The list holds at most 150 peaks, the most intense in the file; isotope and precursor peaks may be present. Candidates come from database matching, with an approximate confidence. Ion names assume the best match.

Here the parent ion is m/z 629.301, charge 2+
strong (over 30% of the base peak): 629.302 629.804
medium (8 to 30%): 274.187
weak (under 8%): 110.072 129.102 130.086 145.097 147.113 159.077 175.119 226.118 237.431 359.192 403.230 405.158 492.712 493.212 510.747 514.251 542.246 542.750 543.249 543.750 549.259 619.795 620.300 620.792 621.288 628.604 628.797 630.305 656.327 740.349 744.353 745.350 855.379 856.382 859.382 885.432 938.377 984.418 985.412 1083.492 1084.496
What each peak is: none made
Plausible peptides: unassigned
Observed mass: 1256.587 Da

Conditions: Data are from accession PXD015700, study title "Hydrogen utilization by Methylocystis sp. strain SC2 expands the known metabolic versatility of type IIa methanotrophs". The biological material was derived from Methylocystis hydrogenophila. Recorded for this sample: strain: SC2; material: cells. Protease used: trypsin. Acquired on Q Exactive.